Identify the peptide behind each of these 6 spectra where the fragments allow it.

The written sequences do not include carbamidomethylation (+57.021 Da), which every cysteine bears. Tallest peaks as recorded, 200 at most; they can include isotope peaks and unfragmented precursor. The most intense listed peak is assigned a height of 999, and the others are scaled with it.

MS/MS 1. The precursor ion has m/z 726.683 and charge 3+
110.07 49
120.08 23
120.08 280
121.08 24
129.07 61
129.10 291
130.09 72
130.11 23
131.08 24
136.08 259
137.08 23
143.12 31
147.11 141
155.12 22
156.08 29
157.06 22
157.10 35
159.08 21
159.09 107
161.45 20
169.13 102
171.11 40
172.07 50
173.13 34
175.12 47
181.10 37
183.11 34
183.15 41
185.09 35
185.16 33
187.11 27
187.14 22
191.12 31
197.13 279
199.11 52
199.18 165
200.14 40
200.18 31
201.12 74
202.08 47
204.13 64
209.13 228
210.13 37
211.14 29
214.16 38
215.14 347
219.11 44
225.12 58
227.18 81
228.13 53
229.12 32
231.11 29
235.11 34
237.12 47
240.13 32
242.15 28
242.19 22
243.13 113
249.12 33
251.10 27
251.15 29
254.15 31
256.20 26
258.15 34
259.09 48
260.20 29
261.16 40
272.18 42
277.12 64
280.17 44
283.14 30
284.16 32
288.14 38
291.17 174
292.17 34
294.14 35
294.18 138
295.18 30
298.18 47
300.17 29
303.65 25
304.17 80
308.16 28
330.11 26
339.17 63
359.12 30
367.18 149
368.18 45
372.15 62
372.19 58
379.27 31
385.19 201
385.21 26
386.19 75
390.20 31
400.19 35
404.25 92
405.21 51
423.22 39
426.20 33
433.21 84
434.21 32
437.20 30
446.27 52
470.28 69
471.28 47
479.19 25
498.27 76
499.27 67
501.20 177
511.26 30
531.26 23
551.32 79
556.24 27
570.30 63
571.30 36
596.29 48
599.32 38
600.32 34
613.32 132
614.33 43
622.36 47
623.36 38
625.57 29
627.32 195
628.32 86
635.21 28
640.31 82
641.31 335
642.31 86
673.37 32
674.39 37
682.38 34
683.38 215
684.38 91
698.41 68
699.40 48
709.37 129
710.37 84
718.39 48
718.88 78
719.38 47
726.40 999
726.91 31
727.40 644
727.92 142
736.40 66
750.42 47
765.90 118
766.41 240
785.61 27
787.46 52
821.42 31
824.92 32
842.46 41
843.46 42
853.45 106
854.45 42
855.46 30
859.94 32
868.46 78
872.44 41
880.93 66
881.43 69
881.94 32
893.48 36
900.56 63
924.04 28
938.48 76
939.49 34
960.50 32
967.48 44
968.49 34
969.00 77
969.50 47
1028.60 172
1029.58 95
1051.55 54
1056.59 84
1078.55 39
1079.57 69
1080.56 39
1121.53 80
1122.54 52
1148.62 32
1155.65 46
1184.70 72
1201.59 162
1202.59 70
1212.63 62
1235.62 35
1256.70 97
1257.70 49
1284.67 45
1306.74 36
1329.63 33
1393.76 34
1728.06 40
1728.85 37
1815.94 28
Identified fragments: nothing assigned
Sequence: not identified

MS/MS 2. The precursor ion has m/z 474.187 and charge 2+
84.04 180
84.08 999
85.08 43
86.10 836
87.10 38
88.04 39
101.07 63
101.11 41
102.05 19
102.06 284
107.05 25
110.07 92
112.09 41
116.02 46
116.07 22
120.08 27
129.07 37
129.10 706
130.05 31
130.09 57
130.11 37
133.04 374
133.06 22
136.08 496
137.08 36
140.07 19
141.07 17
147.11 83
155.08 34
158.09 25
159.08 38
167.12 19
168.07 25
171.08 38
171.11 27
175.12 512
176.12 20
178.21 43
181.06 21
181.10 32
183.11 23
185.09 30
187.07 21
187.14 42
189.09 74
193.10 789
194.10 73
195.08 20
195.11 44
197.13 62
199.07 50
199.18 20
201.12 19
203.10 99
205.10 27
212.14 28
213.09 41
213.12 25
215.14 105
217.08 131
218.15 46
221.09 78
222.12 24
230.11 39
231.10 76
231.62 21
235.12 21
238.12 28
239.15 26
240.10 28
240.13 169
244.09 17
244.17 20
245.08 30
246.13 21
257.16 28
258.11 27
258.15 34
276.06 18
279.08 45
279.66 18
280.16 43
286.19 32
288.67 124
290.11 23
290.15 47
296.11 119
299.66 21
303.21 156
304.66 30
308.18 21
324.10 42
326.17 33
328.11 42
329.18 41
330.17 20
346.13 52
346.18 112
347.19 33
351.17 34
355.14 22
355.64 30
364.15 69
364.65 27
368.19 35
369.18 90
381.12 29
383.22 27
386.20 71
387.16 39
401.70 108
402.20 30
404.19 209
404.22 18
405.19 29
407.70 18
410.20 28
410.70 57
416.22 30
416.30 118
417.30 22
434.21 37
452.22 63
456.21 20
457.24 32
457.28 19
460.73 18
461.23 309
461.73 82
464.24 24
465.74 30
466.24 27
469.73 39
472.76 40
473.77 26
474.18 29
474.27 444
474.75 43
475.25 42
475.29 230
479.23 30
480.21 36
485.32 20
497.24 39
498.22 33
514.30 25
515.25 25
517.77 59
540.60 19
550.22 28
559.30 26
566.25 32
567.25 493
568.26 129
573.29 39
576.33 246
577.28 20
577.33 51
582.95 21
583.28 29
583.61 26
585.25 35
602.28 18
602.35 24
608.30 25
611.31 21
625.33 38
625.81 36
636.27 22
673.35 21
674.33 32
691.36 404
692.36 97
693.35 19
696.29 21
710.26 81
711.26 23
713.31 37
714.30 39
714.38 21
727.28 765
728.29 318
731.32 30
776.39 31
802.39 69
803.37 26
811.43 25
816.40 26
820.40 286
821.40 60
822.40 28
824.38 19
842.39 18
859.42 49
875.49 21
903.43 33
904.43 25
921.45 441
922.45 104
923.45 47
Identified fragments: 175.12 y1, 290.15 y2, 404.19 y3, 567.25 y4, 727.28 y5, 364.15 y5++, 221.09 b2, 381.12 b3, 158.09 y1-NH3, 387.16 y3-NH3, 550.22 y4-NH3, 710.26 y5-NH3, 355.14 y5-H2O++, 193.10 a2, 474.18 p++, 88.04 imm. D, 112.09 imm. R-NH3, 133.04 imm. C(cam), 136.08 imm. Y, 137.08 imm. Y 13C, 176.12 y1 13C, 194.10 a2 13C, 364.65 y5++ 13C, 405.19 y3 13C, 568.26 y4 13C, 711.26 y5-NH3 13C, 728.29 y5 13C
Sequence: GYCYNDR
Confidence: 99%

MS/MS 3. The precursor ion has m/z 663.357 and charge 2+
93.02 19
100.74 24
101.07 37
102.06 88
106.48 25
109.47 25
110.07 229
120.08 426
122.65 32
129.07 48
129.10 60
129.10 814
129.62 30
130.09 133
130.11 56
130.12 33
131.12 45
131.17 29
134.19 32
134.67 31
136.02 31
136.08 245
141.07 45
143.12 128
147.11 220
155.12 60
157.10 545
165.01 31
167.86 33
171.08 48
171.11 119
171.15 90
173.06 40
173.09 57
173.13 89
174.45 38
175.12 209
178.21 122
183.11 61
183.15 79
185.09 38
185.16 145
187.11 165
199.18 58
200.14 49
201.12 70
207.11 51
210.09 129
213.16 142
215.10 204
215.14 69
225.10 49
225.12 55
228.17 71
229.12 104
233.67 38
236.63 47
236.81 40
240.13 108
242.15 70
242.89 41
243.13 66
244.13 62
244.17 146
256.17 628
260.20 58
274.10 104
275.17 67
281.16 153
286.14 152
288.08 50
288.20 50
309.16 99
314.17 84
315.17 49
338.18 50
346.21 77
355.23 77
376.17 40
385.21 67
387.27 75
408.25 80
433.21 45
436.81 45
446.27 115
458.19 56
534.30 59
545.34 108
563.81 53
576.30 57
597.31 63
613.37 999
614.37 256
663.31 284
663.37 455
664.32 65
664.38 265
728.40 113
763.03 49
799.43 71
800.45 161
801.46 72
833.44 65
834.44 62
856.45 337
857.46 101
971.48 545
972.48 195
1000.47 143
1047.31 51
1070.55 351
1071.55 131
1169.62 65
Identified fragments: 175.12 y1, 288.20 y2, 387.27 y3, 613.37 y5, 728.40 y6, 799.43 y7, 856.45 y8, 971.48 y9, 1070.55 y10, 1169.62 y11, 314.17 internal VVD, 102.06 imm. E, 614.37 y5 13C, 857.46 y8 13C, 972.48 y9 13C, 1071.55 y10 13C
Sequence: (ac)-LVVDGADPEVIR selected as M+1
Confidence: 99%

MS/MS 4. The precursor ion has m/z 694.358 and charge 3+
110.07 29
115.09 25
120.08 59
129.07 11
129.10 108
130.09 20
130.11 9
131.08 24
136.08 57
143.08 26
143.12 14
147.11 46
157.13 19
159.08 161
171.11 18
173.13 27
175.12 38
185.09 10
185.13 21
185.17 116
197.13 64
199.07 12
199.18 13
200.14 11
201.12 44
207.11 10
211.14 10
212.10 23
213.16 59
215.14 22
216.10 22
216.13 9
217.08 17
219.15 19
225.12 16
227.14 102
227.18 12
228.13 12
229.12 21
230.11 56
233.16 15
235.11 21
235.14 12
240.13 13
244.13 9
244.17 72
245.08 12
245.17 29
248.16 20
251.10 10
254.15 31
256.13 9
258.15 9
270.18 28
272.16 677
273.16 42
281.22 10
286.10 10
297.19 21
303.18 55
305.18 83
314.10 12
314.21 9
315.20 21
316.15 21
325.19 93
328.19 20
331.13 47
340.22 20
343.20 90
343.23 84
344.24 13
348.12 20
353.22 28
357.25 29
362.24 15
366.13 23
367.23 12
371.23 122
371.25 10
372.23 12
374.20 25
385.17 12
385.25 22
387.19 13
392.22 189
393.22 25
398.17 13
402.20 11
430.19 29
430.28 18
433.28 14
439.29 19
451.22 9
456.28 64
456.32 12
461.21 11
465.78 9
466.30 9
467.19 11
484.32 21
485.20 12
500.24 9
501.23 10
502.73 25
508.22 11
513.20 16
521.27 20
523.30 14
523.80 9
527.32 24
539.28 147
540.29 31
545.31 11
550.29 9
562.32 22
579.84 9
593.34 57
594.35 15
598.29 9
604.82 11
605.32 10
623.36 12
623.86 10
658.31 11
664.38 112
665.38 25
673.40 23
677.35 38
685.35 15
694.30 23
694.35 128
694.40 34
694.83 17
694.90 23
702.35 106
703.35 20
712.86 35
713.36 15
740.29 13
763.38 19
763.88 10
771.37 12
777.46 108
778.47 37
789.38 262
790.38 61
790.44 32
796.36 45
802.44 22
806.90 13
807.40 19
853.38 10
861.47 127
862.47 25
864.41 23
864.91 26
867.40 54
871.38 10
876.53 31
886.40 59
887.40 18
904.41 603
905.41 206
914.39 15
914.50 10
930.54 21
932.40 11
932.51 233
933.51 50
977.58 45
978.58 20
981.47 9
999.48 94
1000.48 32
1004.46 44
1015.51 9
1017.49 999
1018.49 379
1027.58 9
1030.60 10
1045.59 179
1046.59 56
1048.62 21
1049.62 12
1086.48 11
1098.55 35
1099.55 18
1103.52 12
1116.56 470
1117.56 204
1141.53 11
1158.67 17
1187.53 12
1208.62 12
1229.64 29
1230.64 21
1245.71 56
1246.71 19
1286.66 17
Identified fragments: nothing assigned
Sequence: unidentified

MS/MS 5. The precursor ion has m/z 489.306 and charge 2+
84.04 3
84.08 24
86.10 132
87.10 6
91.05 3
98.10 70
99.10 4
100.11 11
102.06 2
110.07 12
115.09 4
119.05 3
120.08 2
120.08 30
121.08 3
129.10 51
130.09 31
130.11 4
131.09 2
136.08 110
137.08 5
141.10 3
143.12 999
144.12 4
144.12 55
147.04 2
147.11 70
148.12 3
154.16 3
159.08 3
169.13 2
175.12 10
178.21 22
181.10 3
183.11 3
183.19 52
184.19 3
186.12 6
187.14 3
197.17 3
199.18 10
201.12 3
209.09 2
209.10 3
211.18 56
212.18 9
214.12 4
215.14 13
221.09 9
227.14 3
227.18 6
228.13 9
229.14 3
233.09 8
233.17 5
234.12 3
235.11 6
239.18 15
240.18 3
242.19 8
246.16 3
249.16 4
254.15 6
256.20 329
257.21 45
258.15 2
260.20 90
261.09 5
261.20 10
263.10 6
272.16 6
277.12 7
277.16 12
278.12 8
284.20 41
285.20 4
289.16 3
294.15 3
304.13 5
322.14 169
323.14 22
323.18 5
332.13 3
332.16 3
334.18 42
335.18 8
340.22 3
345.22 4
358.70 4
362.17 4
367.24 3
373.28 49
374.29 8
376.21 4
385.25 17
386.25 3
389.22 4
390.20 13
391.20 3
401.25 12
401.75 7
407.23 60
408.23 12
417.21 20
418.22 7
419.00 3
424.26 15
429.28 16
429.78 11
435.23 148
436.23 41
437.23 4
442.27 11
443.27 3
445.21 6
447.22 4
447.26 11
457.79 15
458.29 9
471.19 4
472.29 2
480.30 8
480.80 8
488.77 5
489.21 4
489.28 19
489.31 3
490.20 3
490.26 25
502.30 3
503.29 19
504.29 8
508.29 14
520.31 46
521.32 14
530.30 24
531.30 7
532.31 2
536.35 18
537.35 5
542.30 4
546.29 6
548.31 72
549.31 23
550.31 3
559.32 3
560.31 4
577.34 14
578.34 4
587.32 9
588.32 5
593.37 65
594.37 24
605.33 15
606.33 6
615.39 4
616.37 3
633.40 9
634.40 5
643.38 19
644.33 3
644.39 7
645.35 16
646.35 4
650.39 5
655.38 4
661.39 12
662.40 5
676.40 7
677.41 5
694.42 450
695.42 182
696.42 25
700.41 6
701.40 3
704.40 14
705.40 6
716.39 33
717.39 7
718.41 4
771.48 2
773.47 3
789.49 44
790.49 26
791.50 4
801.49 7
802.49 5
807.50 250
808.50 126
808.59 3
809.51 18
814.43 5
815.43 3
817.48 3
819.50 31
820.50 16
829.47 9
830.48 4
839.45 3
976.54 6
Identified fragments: nothing assigned
Sequence: unassigned

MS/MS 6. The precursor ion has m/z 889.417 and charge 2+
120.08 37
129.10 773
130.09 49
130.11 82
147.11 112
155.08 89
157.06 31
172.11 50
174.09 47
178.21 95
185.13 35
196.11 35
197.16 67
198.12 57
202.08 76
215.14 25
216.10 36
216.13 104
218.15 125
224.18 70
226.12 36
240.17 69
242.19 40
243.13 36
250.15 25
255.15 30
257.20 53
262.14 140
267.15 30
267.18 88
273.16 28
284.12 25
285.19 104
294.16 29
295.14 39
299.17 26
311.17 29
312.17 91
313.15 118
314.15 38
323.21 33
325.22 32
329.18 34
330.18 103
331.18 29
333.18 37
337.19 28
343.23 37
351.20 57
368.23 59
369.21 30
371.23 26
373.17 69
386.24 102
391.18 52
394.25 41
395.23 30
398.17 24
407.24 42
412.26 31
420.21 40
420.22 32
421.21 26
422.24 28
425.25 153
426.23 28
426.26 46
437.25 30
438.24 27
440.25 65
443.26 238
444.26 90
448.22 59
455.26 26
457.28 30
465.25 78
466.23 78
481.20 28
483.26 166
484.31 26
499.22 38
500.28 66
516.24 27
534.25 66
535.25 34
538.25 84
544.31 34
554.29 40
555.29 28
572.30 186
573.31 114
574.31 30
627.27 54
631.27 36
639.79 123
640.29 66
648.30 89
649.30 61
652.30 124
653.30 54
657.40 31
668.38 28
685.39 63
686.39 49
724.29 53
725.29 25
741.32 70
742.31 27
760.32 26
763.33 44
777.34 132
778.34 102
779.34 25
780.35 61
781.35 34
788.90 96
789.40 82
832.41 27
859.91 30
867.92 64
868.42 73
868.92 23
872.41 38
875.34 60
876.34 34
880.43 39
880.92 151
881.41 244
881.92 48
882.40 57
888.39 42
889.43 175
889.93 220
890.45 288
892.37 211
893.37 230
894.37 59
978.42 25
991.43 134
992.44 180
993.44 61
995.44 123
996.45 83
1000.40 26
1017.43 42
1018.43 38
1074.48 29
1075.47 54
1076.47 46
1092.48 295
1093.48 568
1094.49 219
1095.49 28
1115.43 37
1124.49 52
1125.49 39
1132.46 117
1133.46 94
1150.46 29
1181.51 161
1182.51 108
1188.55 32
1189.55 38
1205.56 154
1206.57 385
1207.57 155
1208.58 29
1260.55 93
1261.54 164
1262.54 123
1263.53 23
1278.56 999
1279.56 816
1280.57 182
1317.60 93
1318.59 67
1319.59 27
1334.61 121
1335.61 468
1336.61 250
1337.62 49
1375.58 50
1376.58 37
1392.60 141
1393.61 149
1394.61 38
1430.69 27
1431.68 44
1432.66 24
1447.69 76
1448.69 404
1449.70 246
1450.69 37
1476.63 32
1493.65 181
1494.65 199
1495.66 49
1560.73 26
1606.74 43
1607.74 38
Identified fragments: 147.11 y1, 218.15 y2, 333.18 y3, 420.21 y4, 534.25 y5, 648.30 y6, 777.34 y7, 892.37 y8, 991.43 y9, 1092.48 y10, 1205.56 y11, 1334.61 y12, 1447.69 y13, 202.08 b2, 330.18 b3, 443.26 b4, 572.30 b5, 685.39 b6, 129.10 y1-H2O, 130.09 y1-NH3, 516.24 y5-H2O, 631.27 y6-NH3, 875.34 y8-NH3, 1074.48 y10-H2O, 312.17 b3-H2O, 313.15 b3-NH3, 425.25 b4-H2O, 426.23 b4-NH3, 554.29 b5-H2O, 174.09 a2, 544.31 a5, 657.40 a6, 880.43 p-NH3++, 371.23 internal KLE, 484.31 internal KLEI, 130.11 y1-H2O 13C, 314.15 b3-NH3 13C, 331.18 b3 13C, 426.26 b4-H2O 13C, 444.26 b4 13C, 535.25 y5 13C, 573.31 b5 13C, 574.31 b5 13C2, 649.30 y6 13C, 686.39 b6 13C, 778.34 y7 13C, 779.34 y7 13C2, 876.34 y8-NH3 13C, 880.92 p-NH3++ 13C, 881.41 p-NH3++ 13C2, 881.92 p-NH3++ 13C3, 893.37 y8 13C, 894.37 y8 13C2, 992.44 y9 13C, 993.44 y9 13C2, 1075.47 y10-H2O 13C, 1076.47 y10-H2O 13C2, 1093.48 y10 13C, 1094.49 y10 13C2, 1095.49 y10 13C3, 1206.57 y11 13C, 1207.57 y11 13C2, 1208.58 y11 13C3, 1335.61 y12 13C, 1336.61 y12 13C2, 1337.62 y12 13C3, 1448.69 y13 13C, 1449.70 y13 13C2, 1450.69 y13 13C3
Sequence: NSKLEITVDENNSDAK selected as M+1
Confidence: 85%

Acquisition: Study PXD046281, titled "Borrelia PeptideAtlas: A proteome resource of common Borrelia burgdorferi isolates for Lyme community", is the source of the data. The material is from Borreliella burgdorferi. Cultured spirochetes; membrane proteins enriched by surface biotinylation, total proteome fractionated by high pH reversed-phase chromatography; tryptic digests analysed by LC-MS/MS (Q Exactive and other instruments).